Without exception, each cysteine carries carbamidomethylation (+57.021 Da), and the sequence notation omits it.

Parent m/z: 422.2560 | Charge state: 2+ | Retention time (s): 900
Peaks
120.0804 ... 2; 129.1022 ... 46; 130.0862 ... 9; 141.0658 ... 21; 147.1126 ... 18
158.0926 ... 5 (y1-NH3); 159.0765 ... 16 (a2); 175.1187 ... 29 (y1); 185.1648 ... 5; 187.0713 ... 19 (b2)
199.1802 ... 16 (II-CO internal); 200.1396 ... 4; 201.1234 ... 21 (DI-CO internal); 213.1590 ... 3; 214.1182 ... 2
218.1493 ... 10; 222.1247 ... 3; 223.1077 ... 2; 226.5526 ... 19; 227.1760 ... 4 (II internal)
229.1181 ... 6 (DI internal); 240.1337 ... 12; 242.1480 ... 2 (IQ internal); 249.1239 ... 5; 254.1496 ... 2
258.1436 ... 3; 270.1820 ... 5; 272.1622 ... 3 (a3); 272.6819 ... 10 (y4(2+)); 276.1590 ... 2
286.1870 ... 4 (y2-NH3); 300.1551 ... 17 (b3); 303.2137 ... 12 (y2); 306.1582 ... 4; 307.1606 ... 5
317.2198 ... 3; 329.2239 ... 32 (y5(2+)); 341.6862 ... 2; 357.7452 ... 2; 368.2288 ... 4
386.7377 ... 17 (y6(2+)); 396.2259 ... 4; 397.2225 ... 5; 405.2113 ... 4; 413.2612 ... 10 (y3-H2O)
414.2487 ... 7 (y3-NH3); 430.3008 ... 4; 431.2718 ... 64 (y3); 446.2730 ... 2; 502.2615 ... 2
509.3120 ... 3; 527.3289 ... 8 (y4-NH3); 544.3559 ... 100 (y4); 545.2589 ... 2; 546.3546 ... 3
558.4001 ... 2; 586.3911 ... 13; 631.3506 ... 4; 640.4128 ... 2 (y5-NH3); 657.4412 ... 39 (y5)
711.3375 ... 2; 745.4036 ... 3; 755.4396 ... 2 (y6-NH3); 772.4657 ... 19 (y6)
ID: ADIIQKR
Confidence: 0.99
Modifications: none | Formula: C36H66N12O11 | Backbone bonds with an ion: 6 of 6 | Protein: Large ribosomal subunit protein uL22 (rplV, H9UD92) | Residues: 121-127 | Residues whose order the peaks leave open: none

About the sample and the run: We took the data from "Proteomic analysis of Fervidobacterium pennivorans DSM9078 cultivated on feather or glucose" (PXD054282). The biological material was derived from Fervidobacterium pennivorans DSM 9078. The enzyme used for digestion was trypsin. The peptides were measured on Orbitrap Exploris 480.